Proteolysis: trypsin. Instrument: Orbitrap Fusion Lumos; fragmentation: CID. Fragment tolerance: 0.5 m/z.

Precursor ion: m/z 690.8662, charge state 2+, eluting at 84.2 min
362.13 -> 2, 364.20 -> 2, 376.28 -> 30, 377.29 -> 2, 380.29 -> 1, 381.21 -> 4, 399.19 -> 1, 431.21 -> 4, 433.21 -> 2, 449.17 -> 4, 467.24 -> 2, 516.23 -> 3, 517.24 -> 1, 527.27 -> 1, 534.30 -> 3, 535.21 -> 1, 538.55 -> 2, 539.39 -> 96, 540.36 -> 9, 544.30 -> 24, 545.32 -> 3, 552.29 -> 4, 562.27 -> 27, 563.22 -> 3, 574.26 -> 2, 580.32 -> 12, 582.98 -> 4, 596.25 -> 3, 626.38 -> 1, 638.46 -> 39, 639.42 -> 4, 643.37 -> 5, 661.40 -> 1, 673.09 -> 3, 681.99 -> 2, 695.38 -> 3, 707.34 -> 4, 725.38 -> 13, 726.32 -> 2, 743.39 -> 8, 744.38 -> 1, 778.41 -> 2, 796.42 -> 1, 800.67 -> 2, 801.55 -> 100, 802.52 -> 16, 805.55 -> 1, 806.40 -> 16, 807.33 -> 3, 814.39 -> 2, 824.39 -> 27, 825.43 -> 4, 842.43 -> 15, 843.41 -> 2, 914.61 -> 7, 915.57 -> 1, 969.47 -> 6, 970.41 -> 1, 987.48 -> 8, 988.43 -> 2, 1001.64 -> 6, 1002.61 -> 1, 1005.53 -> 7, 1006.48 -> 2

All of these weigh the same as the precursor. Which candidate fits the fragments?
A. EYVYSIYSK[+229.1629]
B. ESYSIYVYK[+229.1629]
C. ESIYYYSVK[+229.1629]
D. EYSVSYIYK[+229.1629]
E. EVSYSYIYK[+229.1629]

B, which is ESYSIYVYK[+229.1629].

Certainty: 99%
Peak assignments: 362.13 (b3-H2O); 376.28 (y1); 377.29 (y1 M+1); 449.17 (b4-H2O); 539.39 (y2); 540.36 (y2 M+1); 552.29 (a5); 562.27 (b5-H2O); 563.22 (b5-H2O M+1); 580.32 (b5); 582.98 (y7++); 638.46 (y3); 639.42 (y3 M+1); 725.38 (b6-H2O); 726.32 (b6-H2O M+1); 743.39 (b6); 744.38 (b6 M+1); 801.55 (y4); 802.52 (y4 M+1); 824.39 (b7-H2O); 825.43 (b7-H2O M+1); 842.43 (b7); 843.41 (b7 M+1); 914.61 (y5); 915.57 (y5 M+1); 987.48 (b8-H2O); 988.43 (b8-H2O M+1); 1001.64 (y6); 1002.61 (y6 M+1); 1005.53 (b8); 1006.48 (b8 M+1)